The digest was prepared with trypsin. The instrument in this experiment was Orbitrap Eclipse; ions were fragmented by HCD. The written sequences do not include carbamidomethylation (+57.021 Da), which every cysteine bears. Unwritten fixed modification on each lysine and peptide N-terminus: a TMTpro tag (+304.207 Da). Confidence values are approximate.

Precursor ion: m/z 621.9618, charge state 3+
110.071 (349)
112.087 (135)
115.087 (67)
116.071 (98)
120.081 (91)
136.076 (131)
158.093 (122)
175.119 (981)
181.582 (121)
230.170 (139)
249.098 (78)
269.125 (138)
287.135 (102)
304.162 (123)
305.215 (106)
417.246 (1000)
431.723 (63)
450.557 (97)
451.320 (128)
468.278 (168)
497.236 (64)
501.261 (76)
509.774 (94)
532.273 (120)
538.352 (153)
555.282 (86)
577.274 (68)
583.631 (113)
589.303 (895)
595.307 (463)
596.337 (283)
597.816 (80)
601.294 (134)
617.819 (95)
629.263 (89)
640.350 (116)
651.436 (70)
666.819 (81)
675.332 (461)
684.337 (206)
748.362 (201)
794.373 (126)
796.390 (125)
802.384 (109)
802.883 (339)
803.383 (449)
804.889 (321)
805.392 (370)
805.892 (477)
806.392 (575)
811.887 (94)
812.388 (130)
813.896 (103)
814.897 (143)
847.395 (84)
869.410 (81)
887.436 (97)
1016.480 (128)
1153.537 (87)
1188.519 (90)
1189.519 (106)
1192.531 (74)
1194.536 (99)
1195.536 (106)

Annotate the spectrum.
175.119: y1
304.162: y2
417.246: y3
532.273: y4
468.278: b1
596.337: b2
431.723: b4^2
509.774: b5^2
158.093: y1-NH3
287.135: y2-NH3
601.294: y5-H3PO4
748.362: y6-H3PO4
501.261: b5-NH3^2
617.819: b7-H3PO4^2
675.332: b8-H3PO4^2
796.390: b10-H3PO4^2
589.303: parent-H3PO4^3
110.071: imm(H)
112.087: imm(R-NH3)
120.081: imm(F)
136.076: imm(Y)
305.215: intact tag

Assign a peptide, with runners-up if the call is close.
YQHERFS[Phospho]DIER
Match probability: 99%

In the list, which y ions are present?
y1, y2, y3 and y4.

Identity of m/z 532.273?
mz=532.273; ion=y4; description=the last 4 residues (DIER), charge 1+

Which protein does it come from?
Pre-mRNA splicing factor, putative (PF3D7_0403200, Q8I1Z8), residues 243 to 253.